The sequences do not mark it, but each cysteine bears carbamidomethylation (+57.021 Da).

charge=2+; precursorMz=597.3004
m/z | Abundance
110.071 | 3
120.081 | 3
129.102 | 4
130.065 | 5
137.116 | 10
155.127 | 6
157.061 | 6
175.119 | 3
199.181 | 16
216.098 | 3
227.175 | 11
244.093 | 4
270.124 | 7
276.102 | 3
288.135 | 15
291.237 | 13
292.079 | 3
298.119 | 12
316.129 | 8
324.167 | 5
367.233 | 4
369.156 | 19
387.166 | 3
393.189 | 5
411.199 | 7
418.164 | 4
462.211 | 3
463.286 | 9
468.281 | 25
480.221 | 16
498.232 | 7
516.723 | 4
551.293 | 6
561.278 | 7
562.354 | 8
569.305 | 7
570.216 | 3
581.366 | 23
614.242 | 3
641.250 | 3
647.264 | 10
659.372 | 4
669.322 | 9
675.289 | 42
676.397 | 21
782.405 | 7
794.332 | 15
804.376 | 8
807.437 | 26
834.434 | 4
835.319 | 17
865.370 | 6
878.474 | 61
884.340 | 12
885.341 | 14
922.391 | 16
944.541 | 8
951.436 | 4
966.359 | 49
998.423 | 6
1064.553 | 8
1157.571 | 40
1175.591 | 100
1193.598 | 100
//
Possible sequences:
1. EWAMNVGDK[Label:13C(6)15N(2)]K[Label:13C(6)15N(2)] (prob. 99%)
Modified residues: a heavy SILAC label on K9 and a heavy SILAC label on K10; Elemental formula: C39[13C]12H80N10[15N]4O16S; Explained intensity: 37%; Cleavages seen: 8 of 9; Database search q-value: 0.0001
Annotated peaks: parent 1193.598 | y8 878.474 | y7 807.437 | y6 676.397 | b3-H2O 369.156 | a2 288.135 | y2 291.237 | b2-H2O 298.119 | y1-H2O 137.116 | y4 463.286 | b2 316.129 | y9 1064.553 | y5 562.354 | y1 155.127 | y6-NH3 659.372 | b3 387.166 | b5-H2O 614.242

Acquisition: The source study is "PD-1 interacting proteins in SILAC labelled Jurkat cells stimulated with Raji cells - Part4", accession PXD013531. Sample organism: Homo sapiens. Recorded for this sample: strain: Jurkat T cells with heavy-labelled Raji B cells; material: PD-1-OST affinity-purified complexes from cell lysate; extract: Strep-Tactin affinity purification. Proteolytic enzyme: trypsin. The peptides were measured on Orbitrap Fusion Lumos. These are deconvoluted peaks, so an ion of higher charge, the precursor included, can appear at its 1+ m/z.